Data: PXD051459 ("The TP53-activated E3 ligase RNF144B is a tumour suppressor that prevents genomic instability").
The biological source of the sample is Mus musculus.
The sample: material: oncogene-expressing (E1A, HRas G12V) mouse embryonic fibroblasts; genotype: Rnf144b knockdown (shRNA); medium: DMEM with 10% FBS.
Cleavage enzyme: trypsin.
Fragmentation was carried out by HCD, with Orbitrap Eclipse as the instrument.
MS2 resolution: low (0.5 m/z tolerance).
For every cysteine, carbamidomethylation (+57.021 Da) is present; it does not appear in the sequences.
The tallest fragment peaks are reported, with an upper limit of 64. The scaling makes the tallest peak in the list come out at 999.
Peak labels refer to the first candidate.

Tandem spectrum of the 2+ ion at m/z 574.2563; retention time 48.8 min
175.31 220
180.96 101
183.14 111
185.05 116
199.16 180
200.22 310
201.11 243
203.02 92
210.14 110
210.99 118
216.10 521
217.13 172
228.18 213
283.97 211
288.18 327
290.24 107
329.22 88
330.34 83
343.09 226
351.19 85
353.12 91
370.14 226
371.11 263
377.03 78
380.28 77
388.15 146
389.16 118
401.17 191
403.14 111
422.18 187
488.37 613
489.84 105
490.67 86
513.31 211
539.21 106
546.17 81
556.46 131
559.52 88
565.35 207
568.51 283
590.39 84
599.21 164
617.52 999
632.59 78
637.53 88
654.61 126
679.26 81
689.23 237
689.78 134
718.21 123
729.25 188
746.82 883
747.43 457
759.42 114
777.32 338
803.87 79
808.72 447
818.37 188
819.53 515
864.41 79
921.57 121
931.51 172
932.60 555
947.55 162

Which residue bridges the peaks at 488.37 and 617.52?
Gap: 129.15 | Match: glutamate (E) | Residue mass: 129.04

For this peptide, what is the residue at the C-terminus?
Arginine (R).

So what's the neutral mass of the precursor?
Result 1146.498 Da; calc: (m/z − 1.00728) × 2.

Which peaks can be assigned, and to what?
288.18: y2; 401.17: y3; 488.37: y4; 617.52: y5; 777.32: y6; 864.41: y7; 283.97: b3; 371.11: b4; 747.43: b7; 380.28: y6-H2O 2+; 353.12: b4-H2O; 729.25: b7-H2O; 343.09: a4; 565.35: p-H2O 2+

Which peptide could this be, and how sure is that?
[Gln->pyro-Glu]-QGDSCESIIR
Assignment confidence: firm, 99%
Not ruled out: -

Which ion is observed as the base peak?
m/z 617.52 corresponds to y5, i.e. the last 5 residues (ESIIR), charge 1+.